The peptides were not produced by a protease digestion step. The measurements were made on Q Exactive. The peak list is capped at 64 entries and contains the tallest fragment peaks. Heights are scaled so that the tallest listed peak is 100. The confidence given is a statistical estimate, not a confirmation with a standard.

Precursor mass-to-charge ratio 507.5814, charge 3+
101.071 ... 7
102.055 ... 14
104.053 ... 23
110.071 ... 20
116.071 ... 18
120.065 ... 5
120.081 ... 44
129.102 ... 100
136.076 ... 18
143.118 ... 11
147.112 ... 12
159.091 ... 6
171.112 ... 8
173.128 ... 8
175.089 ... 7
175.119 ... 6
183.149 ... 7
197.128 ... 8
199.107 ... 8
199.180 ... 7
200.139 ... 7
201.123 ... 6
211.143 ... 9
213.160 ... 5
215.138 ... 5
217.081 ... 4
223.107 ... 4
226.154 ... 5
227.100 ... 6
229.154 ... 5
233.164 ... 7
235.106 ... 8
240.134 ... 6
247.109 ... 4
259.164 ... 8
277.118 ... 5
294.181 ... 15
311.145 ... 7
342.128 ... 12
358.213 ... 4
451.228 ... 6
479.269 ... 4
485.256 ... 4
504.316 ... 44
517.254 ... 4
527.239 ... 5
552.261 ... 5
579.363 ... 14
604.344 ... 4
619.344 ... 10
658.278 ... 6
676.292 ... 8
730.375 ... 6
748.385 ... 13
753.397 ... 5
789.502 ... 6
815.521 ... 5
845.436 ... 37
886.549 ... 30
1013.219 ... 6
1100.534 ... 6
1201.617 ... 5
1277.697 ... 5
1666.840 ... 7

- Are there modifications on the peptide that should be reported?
  No, none to report.

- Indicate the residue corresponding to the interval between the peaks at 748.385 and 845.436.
  Peak-to-peak difference 97.051; matches proline (P), residue mass 97.053.

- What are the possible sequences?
  MAKEDTPEDPLFK
Certainty: 99%
Could also be: none found

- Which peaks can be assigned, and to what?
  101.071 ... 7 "none"
102.055 ... 14 "E immonium"
104.053 ... 23 "M immonium"
110.071 ... 20 "none"
116.071 ... 18 "none"
120.065 ... 5 "none"
120.081 ... 44 "F immonium"
129.102 ... 100 "y1-H2O"
136.076 ... 18 "none"
143.118 ... 11 "none"
147.112 ... 12 "y1"
159.091 ... 6 "none"
171.112 ... 8 "none"
173.128 ... 8 "none"
175.089 ... 7 "a2"
175.119 ... 6 "none"
183.149 ... 7 "none"
197.128 ... 8 "none"
199.107 ... 8 "none"
199.180 ... 7 "none"
200.139 ... 7 "none"
201.123 ... 6 "none"
211.143 ... 9 "none"
213.160 ... 5 "none"
215.138 ... 5 "none"
217.081 ... 4 "none"
223.107 ... 4 "none"
226.154 ... 5 "none"
227.100 ... 6 "none"
229.154 ... 5 "none"
233.164 ... 7 "none"
235.106 ... 8 "none"
240.134 ... 6 "none"
247.109 ... 4 "none"
259.164 ... 8 "none"
277.118 ... 5 "none"
294.181 ... 15 "y2"
311.145 ... 7 "none"
342.128 ... 12 "internal PED"
358.213 ... 4 "internal PLF"
451.228 ... 6 "none"
479.269 ... 4 "none"
485.256 ... 4 "none"
504.316 ... 44 "y4"
517.254 ... 4 "none"
527.239 ... 5 "none"
552.261 ... 5 "internal PEDPL"
579.363 ... 14 "none"
604.344 ... 4 "none"
619.344 ... 10 "y5"
658.278 ... 6 "b6-H2O"
676.292 ... 8 "b6"
730.375 ... 6 "y6-H2O"
748.385 ... 13 "y6"
753.397 ... 5 "none"
789.502 ... 6 "none"
815.521 ... 5 "none"
845.436 ... 37 "y7"
886.549 ... 30 "none"
1013.219 ... 6 "none"
1100.534 ... 6 "none"
1201.617 ... 5 "none"
1277.697 ... 5 "none"
1666.840 ... 7 "none"

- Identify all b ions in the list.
  b6.

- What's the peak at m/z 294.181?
  m/z 294.181, ion y2, the last 2 residues (FK), charge 1+.

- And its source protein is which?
  Dehydrogenase/reductase SDR family member 1 (Dhrs1, Q99L04), residues 205 to 217.